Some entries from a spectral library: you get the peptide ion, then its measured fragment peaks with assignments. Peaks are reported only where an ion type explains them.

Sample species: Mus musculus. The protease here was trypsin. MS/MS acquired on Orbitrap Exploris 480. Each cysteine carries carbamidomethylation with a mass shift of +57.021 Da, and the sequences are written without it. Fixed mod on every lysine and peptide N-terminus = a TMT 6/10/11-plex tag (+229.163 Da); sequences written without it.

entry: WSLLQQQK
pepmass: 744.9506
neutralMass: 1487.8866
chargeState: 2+
peaks:
- mz: 230.170
  intensity: 100
  ion: "intact tag"
- mz: 376.275
  intensity: 23
  ion: "y1"
- mz: 388.254
  intensity: 15
  ion: "a1"
- mz: 416.249
  intensity: 27
  ion: "b1"
- mz: 475.285
  intensity: 7
  ion: "a2"
- mz: 485.270
  intensity: 4
  ion: "b2-18"
- mz: 487.307
  intensity: 4
  ion: "y2-17"
- mz: 503.281
  intensity: 38
  ion: "b2"
- mz: 504.337
  intensity: 19
  ion: "y2"
- mz: 588.373
  intensity: 14
  ion: "a3"
- mz: 598.353
  intensity: 8
  ion: "b3-18"
- mz: 615.367
  intensity: 9
  ion: "y3-17"
- mz: 616.365
  intensity: 43
  ion: "b3"
- mz: 632.393
  intensity: 26
  ion: "y3"
- mz: 701.457
  intensity: 5
  ion: "a4"
- mz: 729.450
  intensity: 36
  ion: "b4"
- mz: 736.438
  intensity: 7
  ion: "p-17^2+"
- mz: 760.451
  intensity: 28
  ion: "y4"
- mz: 829.509
  intensity: 7
  ion: "a5"
- mz: 857.507
  intensity: 28
  ion: "b5"
- mz: 873.536
  intensity: 29
  ion: "y5"
- mz: 957.571
  intensity: 4
  ion: "a6"
- mz: 985.569
  intensity: 14
  ion: "b6"
- mz: 986.614
  intensity: 12
  ion: "y6"
- mz: 1073.652
  intensity: 27
  ion: "y7"
- mz: 1113.618
  intensity: 12
  ion: "b7"
Probability correct: 99%

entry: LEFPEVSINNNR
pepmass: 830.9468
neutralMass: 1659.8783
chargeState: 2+
peaks:
- mz: 120.081
  intensity: 16
  ion: "imm(F)"
- mz: 158.093
  intensity: 11
  ion: "y1-17"
- mz: 175.120
  intensity: 19
  ion: "y1"
- mz: 230.171
  intensity: 100
  ion: "intact tag"
- mz: 315.259
  intensity: 21
  ion: "a1"
- mz: 343.253
  intensity: 38
  ion: "b1"
- mz: 444.304
  intensity: 17
  ion: "a2"
- mz: 472.295
  intensity: 57
  ion: "b2"
- mz: 591.374
  intensity: 14
  ion: "a3"
- mz: 619.365
  intensity: 33
  ion: "b3"
- mz: 717.370
  intensity: 13
  ion: "y6"
- mz: 816.432
  intensity: 23
  ion: "y7"
- mz: 845.466
  intensity: 32
  ion: "b5"
- mz: 944.534
  intensity: 17
  ion: "b6"
- mz: 945.484
  intensity: 12
  ion: "y8"
- mz: 1013.549
  intensity: 18
  ion: "b7-18"
- mz: 1031.569
  intensity: 21
  ion: "b7"
- mz: 1042.529
  intensity: 46
  ion: "y9"
- mz: 1189.598
  intensity: 34
  ion: "y10"
- mz: 1318.626
  intensity: 23
  ion: "y11"
Probability correct: 99%